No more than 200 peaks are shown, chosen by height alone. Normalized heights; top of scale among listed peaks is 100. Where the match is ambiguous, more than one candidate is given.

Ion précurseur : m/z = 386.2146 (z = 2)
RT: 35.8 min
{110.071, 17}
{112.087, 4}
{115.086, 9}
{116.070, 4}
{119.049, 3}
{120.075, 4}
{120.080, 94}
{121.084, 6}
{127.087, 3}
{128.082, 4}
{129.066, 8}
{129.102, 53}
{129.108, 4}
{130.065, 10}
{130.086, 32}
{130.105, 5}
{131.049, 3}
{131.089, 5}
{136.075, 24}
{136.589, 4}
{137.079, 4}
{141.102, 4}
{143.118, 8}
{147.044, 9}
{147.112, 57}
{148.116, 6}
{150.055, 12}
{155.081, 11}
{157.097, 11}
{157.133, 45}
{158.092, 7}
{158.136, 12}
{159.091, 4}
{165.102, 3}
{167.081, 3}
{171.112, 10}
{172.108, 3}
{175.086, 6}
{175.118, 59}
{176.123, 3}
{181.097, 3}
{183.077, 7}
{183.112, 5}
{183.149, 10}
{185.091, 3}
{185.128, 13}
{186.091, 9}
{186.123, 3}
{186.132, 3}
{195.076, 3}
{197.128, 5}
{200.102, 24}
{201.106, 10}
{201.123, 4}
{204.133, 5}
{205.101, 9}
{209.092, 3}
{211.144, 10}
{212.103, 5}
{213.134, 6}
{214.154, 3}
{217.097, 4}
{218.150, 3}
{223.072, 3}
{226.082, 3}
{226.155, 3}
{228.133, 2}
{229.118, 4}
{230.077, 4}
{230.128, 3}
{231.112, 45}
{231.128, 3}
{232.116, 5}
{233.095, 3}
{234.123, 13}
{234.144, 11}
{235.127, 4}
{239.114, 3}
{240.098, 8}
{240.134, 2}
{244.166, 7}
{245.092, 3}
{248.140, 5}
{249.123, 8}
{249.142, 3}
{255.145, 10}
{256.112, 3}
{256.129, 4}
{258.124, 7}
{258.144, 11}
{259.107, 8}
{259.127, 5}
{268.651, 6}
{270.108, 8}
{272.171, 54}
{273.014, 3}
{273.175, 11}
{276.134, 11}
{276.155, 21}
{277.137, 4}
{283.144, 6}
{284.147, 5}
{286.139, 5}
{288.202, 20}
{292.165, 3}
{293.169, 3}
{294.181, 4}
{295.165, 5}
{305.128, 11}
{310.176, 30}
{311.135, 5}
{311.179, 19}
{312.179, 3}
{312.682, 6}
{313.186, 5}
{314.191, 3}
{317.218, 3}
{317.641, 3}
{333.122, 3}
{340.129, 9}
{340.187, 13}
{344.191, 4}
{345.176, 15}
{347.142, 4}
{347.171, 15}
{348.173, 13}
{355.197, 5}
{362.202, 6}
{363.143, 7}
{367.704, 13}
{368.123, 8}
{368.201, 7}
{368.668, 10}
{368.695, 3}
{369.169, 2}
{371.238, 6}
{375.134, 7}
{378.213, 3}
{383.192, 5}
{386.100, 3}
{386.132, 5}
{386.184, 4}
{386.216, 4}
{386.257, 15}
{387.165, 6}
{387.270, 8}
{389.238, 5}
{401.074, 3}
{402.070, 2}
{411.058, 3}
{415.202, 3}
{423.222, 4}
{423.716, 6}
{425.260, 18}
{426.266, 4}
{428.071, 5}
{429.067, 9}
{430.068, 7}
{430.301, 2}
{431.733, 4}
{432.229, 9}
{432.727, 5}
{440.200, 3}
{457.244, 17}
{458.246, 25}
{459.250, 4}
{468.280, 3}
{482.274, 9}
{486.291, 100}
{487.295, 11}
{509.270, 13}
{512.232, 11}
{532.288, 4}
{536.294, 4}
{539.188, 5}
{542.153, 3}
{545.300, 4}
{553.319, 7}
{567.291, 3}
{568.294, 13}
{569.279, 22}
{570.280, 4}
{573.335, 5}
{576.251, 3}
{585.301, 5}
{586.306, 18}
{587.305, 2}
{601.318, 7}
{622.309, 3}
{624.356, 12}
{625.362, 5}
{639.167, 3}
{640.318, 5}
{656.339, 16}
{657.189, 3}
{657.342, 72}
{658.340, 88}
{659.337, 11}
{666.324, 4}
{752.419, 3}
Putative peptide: IGDPLEK
Posterior probability: 80%
Other candidates: IGDPEIK (confidence 20%)
Fragment matches (best match):
mz,ion
129.10,y1-H2O
130.09,y1-NH3
131.09,y1-NH3+i
143.12,a2
147.11,y1
148.12,y1+i
171.11,b2
258.14,a3
270.11,internal GDP
276.16,y2
286.14,b3
340.19,internal PLE
355.20,a4
383.19,b4
386.22,precursor(2+)
389.24,y3
468.28,y4-H2O
486.29,y4
487.30,y4+i
601.32,y5
658.34,y6

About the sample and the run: The sample: organism: Brassica napus; material: rapeseed protein isolate; extract: alkaline extraction, acid precipitation, soluble at pH 7.2, ultrafiltration 3 kDa. Digestion enzyme: trypsin. The measurements used Orbitrap Exploris 480 as the mass spectrometer and HCD for fragmentation.